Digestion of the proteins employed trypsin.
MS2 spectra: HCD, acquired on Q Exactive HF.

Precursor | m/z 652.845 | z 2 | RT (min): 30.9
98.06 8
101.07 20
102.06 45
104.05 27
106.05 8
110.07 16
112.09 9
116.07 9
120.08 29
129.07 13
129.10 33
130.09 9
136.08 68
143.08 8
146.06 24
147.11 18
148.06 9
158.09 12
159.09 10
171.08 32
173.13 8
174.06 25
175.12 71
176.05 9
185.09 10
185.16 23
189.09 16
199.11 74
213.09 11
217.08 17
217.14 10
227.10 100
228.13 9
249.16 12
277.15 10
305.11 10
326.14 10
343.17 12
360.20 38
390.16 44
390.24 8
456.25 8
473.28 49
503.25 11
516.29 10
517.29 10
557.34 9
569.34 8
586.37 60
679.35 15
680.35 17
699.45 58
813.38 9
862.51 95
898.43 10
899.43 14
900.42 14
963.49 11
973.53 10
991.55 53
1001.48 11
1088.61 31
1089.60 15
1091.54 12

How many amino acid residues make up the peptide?
Length: 11 residues.

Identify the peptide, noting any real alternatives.
TDPEYLLLGQR
Estimated confidence: almost certain, 99%
Other possibilities: nothing close

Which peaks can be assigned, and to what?
101.07 -> Q immonium; 102.06 -> E immonium; 112.09 -> R-17 immonium; 136.08 -> Y immonium; 158.09 -> y1-17; 175.12 -> y1; 185.09 -> internal-DP-28; 189.09 -> a2; 199.11 -> internal-PE-28; 213.09 -> internal-DP; 217.08 -> b2; 227.10 -> internal-PE; 249.16 -> internal-YL-28; 277.15 -> internal-YL; 343.17 -> y3-17; 360.20 -> y3; 390.16 -> internal-PEY; 390.24 -> internal-YLL; 456.25 -> y4-17; 473.28 -> y4; 503.25 -> internal-PEYL; 569.34 -> y5-17; 586.37 -> y5; 699.45 -> y6; 862.51 -> y7; 991.55 -> y8; 1088.61 -> y9

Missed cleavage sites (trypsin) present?
Missed sites: 0.

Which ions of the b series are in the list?
b2.

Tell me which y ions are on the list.
y1, y3, y4, y5, y6, y7, y8 and y9.